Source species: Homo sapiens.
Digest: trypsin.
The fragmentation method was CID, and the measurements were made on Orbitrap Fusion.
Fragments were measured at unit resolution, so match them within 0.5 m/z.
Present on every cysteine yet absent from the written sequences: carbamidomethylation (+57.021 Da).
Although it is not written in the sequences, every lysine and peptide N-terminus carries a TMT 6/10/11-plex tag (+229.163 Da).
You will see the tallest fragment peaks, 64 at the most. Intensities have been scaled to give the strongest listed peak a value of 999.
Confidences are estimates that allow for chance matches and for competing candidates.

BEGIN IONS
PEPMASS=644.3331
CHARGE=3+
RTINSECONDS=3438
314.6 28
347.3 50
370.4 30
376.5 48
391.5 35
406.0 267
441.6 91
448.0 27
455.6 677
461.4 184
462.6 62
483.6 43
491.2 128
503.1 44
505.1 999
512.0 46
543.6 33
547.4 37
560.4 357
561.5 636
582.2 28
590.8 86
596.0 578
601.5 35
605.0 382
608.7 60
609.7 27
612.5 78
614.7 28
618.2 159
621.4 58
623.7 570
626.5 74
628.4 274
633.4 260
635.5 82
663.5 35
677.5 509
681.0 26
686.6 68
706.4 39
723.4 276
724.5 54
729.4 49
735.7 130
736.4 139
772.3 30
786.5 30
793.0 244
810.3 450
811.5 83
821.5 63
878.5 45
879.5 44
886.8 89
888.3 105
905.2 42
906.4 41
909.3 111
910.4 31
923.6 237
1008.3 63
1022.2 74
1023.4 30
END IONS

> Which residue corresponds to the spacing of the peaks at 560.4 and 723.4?
Here the gap is 163.0, a match for tyrosine (Y) with its residue mass of 163.1.

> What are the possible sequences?
HQDEAVVLSYVNGDR
Conf.: secure

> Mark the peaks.
m/z 347.3: y3 +GDR
m/z 461.4: y4 +N
m/z 560.4: y5 +V
m/z 723.4: y6 +Y
m/z 923.6: y8 +LS
m/z 512.0: y9^2 +V
m/z 909.3: b6
m/z 455.6: b6^2
m/z 505.1: b7^2 +V
m/z 605.0: b9^2 +LS
m/z 686.6: b10^2 +Y
m/z 793.0: b12^2 +VN
m/z 821.5: b13^2 +G
m/z 706.4: y6-17
m/z 596.0: b9-18^2
m/z 677.5: b10-18^2
m/z 406.0: y7^2 or b5^2
m/z 561.5: y10^2 or b8^2
m/z 810.3: y7 or b5
m/z 462.6: y4+i
m/z 724.5: y6+i
m/z 910.4: b6+i

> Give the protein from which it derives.
Cation-independent mannose-6-phosphate receptor (IGF2R, P11717), residues 1878 to 1892.